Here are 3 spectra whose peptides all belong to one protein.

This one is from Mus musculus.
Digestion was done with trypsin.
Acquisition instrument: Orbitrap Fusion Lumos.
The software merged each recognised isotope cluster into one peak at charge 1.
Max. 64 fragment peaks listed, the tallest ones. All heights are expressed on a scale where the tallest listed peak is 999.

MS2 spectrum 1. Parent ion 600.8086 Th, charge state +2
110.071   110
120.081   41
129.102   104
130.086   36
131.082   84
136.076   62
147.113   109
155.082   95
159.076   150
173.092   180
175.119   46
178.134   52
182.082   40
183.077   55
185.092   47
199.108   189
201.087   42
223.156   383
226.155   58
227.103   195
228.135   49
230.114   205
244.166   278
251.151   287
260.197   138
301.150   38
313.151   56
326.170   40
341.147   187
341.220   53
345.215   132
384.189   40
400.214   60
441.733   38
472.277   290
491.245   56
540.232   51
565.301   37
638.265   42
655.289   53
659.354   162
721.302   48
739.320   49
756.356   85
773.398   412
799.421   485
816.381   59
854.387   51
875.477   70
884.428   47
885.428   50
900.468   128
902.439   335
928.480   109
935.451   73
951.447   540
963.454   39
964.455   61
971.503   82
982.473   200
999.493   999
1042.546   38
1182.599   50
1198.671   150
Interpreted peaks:
* 147.113 = y1 +K
* 260.197 = y2 +L
* 472.277 = y4 +PD
* 799.421 = y7 +PTE
* 400.214 = y7++
* 900.468 = y8 +T
* 971.503 = y9 +A
* 1042.546 = y10 +A
* 159.076 = b2 +SA
* 230.114 = b3 +A
* 301.150 = b4 +A
* 129.102 = y1-H2O
* 130.086 = y1-NH3
* 441.733 = y8-H2O++
* 384.189 = b5-H2O
* 131.082 = a2
* 326.170 = internal PDL
* 540.232 = internal PTEPD
Plausible peptides: {"SAAATPTEPDLK": "99%"}

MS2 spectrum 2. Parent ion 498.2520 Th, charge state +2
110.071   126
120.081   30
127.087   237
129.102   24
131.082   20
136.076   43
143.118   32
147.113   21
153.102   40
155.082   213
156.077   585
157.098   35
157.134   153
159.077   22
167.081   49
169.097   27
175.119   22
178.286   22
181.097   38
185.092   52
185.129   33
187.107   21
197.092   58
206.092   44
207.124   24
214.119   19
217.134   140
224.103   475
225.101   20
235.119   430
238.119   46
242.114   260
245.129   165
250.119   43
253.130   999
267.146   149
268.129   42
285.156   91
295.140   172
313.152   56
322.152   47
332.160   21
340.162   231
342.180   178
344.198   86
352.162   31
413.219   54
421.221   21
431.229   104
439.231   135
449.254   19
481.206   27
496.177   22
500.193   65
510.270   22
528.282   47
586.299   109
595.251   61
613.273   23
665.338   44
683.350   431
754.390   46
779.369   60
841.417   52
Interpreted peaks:
* 156.077 = y1 +H
* 253.130 = y2 +P
* 340.162 = y3 +S
* 439.231 = y4 +V
* 586.299 = y5 +F
* 683.350 = y6 +P
* 342.180 = y6++
* 754.390 = y7 +A
* 841.417 = y8 +S
* 155.082 = b2 +GP
* 242.114 = b3 +S
* 313.152 = b4 +A
* 235.119 = y2-H2O
* 322.152 = y3-H2O
* 421.221 = y4-H2O
* 665.338 = y6-H2O
* 224.103 = b3-H2O
* 295.140 = b4-H2O
* 127.087 = a2
* 214.119 = a3
* 285.156 = a4
* 131.082 = internal SA-CO
* 157.098 = internal PS-CO
* 159.077 = internal SA
* 167.081 = internal PS-H2O
* 169.097 = internal AP
* 185.092 = internal PS
* 187.107 = internal VS
* 217.134 = internal PF-CO
* 245.129 = internal PF
* 344.198 = internal PFV
* 431.229 = internal PFVS
* 528.282 = internal PFVSP
* 110.071 = immonium H
* 120.081 = immonium F
Plausible peptides: {"GPSAPFVSPH": "99%"}

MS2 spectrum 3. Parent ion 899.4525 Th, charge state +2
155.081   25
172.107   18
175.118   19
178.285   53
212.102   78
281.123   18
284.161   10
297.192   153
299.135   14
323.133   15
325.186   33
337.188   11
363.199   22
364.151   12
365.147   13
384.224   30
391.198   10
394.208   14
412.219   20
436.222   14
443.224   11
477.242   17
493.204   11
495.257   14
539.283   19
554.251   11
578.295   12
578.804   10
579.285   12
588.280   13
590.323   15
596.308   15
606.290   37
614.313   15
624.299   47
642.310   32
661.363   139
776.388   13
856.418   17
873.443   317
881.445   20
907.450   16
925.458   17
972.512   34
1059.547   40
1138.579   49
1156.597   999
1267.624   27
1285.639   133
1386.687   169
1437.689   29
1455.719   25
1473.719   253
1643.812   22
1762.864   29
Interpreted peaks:
* 175.118 = y1 +R
* 363.199 = y3 +ST
* 590.323 = y5 +QV
* 661.363 = y6 +A
* 776.388 = y7 +D
* 873.443 = y8 +P
* 972.512 = y9 +V
* 1059.547 = y10 +S
* 1156.597 = y11 +P
* 578.804 = y11++
* 1285.639 = y12 +E
* 1386.687 = y13 +T
* 1473.719 = y14 +S
* 1643.812 = y16 +GL
* 155.081 = b2 +GP
* 212.102 = b3 +G
* 325.186 = b4 +L
* 412.219 = b5 +S
* 642.310 = b7 +TE
* 925.458 = b10 +PSV
* 856.418 = y8-NH3
* 1138.579 = y11-H2O
* 1267.624 = y12-H2O
* 1455.719 = y14-H2O
* 394.208 = b5-H2O
* 495.257 = b6-H2O
* 624.299 = b7-H2O
* 907.450 = b10-H2O
* 297.192 = a4
* 384.224 = a5
* 614.313 = a7
* 284.161 = internal PSV
Plausible peptides: {"GPGLSTEPSVPDAQVSTR": "99%"}

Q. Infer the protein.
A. 28S rRNA (cytosine-C(5))-methyltransferase (Nop2, Q922K7).

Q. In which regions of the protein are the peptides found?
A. SAAATPTEPDLK (584-595), GPGLSTEPSVPDAQVSTR (641-658), GPSAPFVSPH (760-769).

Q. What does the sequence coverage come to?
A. Residues covered: 40; residues in the protein: 793; coverage: 5%.